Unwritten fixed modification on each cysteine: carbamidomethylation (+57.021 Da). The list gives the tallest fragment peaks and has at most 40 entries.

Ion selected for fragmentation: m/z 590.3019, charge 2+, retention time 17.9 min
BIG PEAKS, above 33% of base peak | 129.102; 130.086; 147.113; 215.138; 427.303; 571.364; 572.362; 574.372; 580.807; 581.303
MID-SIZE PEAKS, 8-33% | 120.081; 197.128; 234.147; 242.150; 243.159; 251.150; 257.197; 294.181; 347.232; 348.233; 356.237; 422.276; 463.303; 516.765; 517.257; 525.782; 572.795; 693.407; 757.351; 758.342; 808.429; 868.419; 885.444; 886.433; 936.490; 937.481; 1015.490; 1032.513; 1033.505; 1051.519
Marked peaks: [(147.113, "y1 +K"), (294.181, "y2 +F"), (422.276, "y3 +K"), (693.407, "y5 +RD"), (808.429, "y6 +D"), (937.481, "y7 +Q[Deamidated]"), (525.782, "y8²⁺ +L"), (758.342, "b6"), (886.433, "b7 +K"), (1033.505, "b8 +F"), (517.257, "b8²⁺"), (129.102, "y1-H2O"), (130.086, "y1-NH3"), (868.419, "b7-H2O"), (1015.490, "b8-H2O"), (215.138, "a2"), (581.303, "precursor-H2O²⁺"), (120.081, "imm F")]
Shortlist:
- ELQ[Deamidated]DRDKFK	0.95
PTMs: deamidation on Q3 | Calculated mass: 1178.5932 Da | Error: -3.3 ppm | Explained intensity: 52% | Bond coverage: 7 of 8 | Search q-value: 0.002 | Observed mass: 1178.589 Da | Order not fixed by the main ion series: R5-D6

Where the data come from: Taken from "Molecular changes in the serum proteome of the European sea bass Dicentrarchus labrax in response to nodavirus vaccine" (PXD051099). The sample was prepared from Dicentrarchus labrax. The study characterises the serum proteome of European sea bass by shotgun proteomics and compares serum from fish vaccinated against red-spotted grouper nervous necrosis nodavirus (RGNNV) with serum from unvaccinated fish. Conditions of this sample: material: blood serum. Protease for the digest: trypsin. Measurements were performed with Orbitrap Exploris 480 as the instrument.